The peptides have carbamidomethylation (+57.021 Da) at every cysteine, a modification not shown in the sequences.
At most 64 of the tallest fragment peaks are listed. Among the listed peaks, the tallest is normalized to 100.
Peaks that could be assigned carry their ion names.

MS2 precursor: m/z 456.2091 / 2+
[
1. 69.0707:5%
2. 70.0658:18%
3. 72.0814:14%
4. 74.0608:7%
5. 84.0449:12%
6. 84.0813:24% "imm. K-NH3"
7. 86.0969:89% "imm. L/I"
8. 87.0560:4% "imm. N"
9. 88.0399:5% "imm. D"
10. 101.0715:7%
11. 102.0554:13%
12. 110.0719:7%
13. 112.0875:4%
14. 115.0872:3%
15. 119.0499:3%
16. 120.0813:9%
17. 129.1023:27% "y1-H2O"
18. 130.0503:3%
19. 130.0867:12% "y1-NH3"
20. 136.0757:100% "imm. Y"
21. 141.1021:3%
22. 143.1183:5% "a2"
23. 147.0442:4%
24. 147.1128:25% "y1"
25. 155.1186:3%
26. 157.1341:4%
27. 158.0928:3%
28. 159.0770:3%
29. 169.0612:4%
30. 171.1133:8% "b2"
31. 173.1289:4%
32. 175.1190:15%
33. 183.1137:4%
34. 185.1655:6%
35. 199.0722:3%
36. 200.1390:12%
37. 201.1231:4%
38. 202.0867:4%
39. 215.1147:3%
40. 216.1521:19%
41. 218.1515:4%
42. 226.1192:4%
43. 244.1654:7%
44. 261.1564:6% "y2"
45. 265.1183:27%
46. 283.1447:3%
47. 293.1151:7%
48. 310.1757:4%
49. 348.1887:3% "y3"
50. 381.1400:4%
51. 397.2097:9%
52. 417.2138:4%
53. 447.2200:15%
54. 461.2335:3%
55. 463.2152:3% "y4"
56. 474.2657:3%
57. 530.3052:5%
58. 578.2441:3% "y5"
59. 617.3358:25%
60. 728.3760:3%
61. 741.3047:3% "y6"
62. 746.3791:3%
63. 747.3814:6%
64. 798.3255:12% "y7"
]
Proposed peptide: IGYDDSNK
Reliability: secure
Calculated mass: 910.4032 Da
Precursor mass error: +0.5 ppm
Explained intensity: 49%
Observed mass: 910.404 Da

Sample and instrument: The proteins underwent trypsin digestion. Acquired on Q Exactive HF-X with HCD.